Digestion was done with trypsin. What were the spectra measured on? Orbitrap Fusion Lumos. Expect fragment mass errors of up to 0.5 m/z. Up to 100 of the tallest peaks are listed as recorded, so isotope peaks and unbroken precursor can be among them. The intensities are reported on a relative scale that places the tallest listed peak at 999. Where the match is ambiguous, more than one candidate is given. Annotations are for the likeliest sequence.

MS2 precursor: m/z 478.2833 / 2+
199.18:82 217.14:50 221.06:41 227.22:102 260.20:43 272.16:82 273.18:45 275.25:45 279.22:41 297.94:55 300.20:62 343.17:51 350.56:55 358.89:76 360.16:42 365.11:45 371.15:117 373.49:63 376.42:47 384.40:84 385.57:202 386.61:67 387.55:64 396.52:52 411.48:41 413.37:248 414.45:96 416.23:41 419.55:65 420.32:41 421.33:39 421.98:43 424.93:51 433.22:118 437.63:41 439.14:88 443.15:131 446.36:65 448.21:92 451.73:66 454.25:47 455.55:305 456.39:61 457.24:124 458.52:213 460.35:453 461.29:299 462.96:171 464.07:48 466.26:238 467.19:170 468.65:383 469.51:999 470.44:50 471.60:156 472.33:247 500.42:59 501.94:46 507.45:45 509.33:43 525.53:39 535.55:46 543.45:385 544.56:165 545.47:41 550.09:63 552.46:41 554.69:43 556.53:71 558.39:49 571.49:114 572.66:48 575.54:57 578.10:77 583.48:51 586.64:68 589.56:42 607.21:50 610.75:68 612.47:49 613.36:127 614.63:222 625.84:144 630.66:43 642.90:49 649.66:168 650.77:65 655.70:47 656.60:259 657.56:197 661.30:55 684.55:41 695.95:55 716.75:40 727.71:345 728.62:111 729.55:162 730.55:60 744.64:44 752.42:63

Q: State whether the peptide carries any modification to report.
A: No, there is none to report.

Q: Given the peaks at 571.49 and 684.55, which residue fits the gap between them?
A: The spacing comes out at 113.06. That corresponds to leucine or isoleucine (L/I), residue mass 113.08.

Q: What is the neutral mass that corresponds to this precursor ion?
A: Result 954.552 Da; calc: (m/z − 1.00728) × 2.

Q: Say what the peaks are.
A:
272.16  y2 or a3
300.20  b3
385.57  y7²⁺ or y3
413.37  b4
414.45  b4 13C
469.51  p-H2O²⁺
472.33  y4
543.45  y5
544.56  y5 13C
571.49  b6
572.66  b6 13C
656.60  y6
684.55  b7

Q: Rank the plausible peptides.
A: DALLASLPR
Estimated confidence: secure, 99%

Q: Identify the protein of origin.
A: Arginine biosynthesis bifunctional protein ArgJ, chloroplastic (SELMODRAFT_107948, D8S4N9), residues 157 to 165; it is shared, with other genes numbering 1.

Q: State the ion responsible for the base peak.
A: At m/z 469.51: p-H2O²⁺, corresponding to the whole peptide after loss of water.

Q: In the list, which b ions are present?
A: b3, b4, b6 and b7.